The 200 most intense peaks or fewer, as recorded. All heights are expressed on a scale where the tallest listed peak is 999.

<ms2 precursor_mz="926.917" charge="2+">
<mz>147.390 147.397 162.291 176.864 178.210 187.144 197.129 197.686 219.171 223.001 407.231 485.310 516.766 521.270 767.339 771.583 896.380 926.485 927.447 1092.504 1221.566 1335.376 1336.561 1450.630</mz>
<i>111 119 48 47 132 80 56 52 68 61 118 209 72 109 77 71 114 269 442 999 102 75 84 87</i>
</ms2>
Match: ITTSNDEPVEMDNPYK, probability 99%
Modified residues: none
Elemental formula: C78H121N19O31S
Matched intensity: 51%
Bond coverage: 8 of 15
Observed mass: 1851.819 Da
Order taken from the database: I1-S4, P8-V9, M11-D12, P14-K16
Fragment matches:
a2	187.144
b2-H2O	197.129
y3	407.231
y4	521.270
y6	767.339
y7	896.380
y9	1092.504
y10	1221.566
y11	1336.561
y12	1450.630

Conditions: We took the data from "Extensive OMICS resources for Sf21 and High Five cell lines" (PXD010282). The study's record names Spodoptera frugiperda and Trichoplusia ni. Sample conditions: strain: High Five; material: cells; extract: tryptic peptides, high pH reversed-phase prefractionated; method: MaxQuant Andromeda peak list, HCD FTMS. enzyme=trypsin. The software merged each recognised isotope cluster into one peak at charge 1.